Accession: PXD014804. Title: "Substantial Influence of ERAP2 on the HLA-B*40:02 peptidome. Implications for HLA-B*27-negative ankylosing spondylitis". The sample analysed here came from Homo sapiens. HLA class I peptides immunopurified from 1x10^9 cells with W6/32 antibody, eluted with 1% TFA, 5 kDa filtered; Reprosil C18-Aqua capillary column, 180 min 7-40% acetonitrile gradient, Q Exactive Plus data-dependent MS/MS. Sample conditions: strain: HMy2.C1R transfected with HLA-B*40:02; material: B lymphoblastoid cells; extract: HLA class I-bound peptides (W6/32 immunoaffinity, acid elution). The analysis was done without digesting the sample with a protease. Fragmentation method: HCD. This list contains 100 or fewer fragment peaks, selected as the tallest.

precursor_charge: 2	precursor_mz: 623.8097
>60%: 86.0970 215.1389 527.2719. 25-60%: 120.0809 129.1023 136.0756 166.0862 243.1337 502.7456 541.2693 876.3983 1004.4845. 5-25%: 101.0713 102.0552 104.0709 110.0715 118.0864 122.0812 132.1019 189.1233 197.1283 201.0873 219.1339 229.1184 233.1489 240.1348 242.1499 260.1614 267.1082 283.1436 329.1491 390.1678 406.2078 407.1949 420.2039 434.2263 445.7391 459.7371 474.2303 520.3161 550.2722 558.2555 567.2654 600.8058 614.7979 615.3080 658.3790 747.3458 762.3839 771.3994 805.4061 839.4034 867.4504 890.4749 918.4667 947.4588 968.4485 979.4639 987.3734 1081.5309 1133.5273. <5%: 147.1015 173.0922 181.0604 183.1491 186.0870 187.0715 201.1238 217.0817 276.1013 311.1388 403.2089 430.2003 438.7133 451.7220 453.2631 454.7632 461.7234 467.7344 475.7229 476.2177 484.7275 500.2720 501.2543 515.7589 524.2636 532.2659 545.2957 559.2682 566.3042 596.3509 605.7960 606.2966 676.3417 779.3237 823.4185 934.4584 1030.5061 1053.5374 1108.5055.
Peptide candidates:
1. LEKERDFYF, 0.99
Mods: none | Molecular formula: C59H83N13O17 | Error: +1.5 ppm | Share of listed intensity explained: 51% | Cleavages seen: 6 of 8 | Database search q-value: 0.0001 | Observed mass: 1245.605 Da | Order taken from the database: K3-E4, R5-D6
Peak assignments: [(166.0862, "y1"), (329.1491, "y2"), (476.2177, "y3"), (747.3458, "y5"), (1004.4845, "y7"), (502.7456, "y7²⁺"), (1133.5273, "y8"), (567.2654, "y8²⁺"), (243.1337, "b2"), (500.2720, "b4"), (771.3994, "b6"), (918.4667, "b7"), (459.7371, "b7²⁺"), (1081.5309, "b8"), (541.2693, "b8²⁺"), (311.1388, "y2-H2O"), (558.2555, "y8-H2O²⁺"), (532.2659, "b8-H2O²⁺"), (215.1389, "a2"), (890.4749, "a7"), (1053.5374, "a8"), (614.7979, "parent-H2O²⁺"), (86.0970, "imm. L/I"), (102.0552, "imm. E"), (120.0809, "imm. F"), (136.0756, "imm. Y")]